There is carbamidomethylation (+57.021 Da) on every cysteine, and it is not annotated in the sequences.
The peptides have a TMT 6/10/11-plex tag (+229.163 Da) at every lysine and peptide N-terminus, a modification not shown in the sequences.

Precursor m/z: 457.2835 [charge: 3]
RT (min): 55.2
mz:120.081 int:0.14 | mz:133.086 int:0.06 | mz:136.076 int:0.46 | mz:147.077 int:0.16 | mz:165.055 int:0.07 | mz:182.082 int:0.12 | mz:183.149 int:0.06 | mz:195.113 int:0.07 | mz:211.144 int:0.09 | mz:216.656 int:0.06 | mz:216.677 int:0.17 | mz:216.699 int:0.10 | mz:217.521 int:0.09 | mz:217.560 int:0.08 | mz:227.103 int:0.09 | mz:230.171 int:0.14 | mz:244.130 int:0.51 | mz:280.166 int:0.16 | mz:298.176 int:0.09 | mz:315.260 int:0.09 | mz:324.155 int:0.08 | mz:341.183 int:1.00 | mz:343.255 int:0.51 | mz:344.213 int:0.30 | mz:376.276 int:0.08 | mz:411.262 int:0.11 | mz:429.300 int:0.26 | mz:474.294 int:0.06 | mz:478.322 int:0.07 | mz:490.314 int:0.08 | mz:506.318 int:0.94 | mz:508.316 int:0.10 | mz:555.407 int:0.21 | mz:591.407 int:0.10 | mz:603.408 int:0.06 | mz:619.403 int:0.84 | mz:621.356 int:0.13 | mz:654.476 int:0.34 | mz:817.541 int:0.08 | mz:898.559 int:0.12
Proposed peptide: IYLPLSLPPQ
P(correct): 98%
Mods: only the fixed ones; Molecular formula: C64[13C]4H109N12[15N]O16; Mass error: +4.9 ppm; Share of listed intensity explained: 70%; From protein: ATP synthase complex subunit 8 (Mt-atp8, Q5UAJ5); Location: 58-67; Species: Rattus norvegicus; Precursor neutral mass: 1368.829 Da; Stretches of unproven order: P4-L7
Ion assignments:
- 341.183: y3
- 506.318: b2
- 619.403: b3
- 343.255: b1
- 244.130: y2
- 136.076: imm Y
- 280.166: int. PLS-H2O
- 147.077: y1
- 230.171: intact tag
- 898.559: b6-H2O
- 411.262: int. LPLS
- 591.407: a3
- 508.316: int. PLSLP
- 211.144: int. LP
- 315.260: a1
- 227.103: y2-NH3
- 298.176: int. PLS
- 324.155: y3-NH3
- 478.322: a2
- 195.113: int. PP
- 183.149: int. LP-CO

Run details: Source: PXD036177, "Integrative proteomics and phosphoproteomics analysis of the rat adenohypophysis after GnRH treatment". Derived from Rattus norvegicus. Sample conditions: material: adenohypophysis; multiplexed conditions: negative control and GnRH (gonadorelin) treated. The protease here was trypsin. Instrument used: Q Exactive HF. Fragmentation used: HCD.